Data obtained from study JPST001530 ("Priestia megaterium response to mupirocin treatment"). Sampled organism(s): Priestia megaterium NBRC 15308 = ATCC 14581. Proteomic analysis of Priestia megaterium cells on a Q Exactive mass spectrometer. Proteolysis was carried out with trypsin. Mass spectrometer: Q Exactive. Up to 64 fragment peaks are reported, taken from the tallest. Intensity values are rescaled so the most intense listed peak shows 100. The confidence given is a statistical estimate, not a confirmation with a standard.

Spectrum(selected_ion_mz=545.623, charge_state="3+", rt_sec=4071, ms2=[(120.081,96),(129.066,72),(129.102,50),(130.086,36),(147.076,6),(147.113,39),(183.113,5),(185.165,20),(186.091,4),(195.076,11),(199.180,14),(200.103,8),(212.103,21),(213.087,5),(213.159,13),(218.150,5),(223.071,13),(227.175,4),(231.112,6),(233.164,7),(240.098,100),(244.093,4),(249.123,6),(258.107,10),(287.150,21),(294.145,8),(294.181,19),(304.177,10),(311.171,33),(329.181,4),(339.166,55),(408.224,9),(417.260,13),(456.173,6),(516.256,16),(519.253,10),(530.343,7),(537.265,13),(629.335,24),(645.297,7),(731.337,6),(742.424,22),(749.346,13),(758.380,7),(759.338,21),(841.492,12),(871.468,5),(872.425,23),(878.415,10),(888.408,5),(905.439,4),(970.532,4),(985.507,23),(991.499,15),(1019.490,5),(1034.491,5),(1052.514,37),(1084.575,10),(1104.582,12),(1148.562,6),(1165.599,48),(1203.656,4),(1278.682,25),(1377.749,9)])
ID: EQVLLFRPDENFK (0.99)
Elemental formula: C75H115N19O22; Calculated monoisotopic mass: 1633.8464 Da; Matched intensity: 61%; Protein match: Branched-chain-amino-acid aminotransferase (ilvE, A0A0B6AH93); Residues: 82-94; Observed mass: 1633.847 Da
Assigned peaks: Imm-F (120.081); y1-H2O (129.102); y1-NH3 (130.086); y1 (147.113); VL-CO internal (185.165); LL-CO internal (199.180); PD internal (213.087); VL internal (213.159); LL internal (227.175); b2-H2O (240.098); EN internal (244.093); b2 (258.107); y2 (294.181); FR internal (304.177); a3 (329.181); b3-H2O (339.166); y3 (408.224); LFR internal (417.260); PDEN internal (456.173); FRPD internal (516.256); y4-H2O (519.253); LLFR internal (530.343); y4 (537.265); y6-H2O (731.337); y6 (749.346); y7 (905.439); y8 (1052.514); y9-NH3 (1148.562); y9 (1165.599); y10 (1278.682); y11 (1377.749)